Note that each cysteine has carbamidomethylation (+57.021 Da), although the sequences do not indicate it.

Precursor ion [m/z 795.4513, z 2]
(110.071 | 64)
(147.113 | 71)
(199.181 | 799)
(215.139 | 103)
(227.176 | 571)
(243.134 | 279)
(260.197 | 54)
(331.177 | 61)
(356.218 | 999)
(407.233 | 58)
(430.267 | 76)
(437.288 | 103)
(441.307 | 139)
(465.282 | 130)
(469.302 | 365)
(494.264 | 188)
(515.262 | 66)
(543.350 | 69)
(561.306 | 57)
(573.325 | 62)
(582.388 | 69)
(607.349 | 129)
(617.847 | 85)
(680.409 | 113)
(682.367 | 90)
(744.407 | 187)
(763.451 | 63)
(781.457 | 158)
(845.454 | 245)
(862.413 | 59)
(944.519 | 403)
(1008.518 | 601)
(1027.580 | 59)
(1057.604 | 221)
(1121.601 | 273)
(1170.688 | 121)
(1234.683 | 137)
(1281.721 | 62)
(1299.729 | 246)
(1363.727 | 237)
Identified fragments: 356.218 b3, 199.181 a2, 1008.518 y8, 227.176 b2, 944.519 y8-CH4SO, 469.302 b4, 243.134 internal IE, 1121.601 y9, 1299.729 y11-CH4SO, 845.454 y7, 1363.727 y11, 1057.604 y9-CH4SO, 494.264 y4, 744.407 y6, 781.457 y7-CH4SO, 441.307 a4, 1234.683 y10, 607.349 y5, 1170.688 y10-CH4SO, 680.409 y6-CH4SO, 215.139 internal IE-CO, 682.367 y11^2, 617.847 y10^2, 430.267 y4-CH4SO, 147.113 y1, 582.388 b5, 543.350 y5-CH4SO, 515.262 internal IYTH, 110.071 H immonium, 763.451 prec-CH4SO^2, 407.233 y3, 561.306 y9^2, 260.197 y2
Call: IIELIYTHLSM[Oxidation]IK (99%)
Explained intensity: 93% | Bonds covered: 11 of 12 | Neutral mass: 1588.888 Da | Stretches of unproven order: none

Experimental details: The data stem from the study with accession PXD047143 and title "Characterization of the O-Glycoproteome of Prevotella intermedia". Source species: Prevotella intermedia ATCC 25611 = DSM 20706. Recorded for this sample: strain: ATCC 25611. Protein cleavage by trypsin. MS used: Orbitrap Fusion Lumos.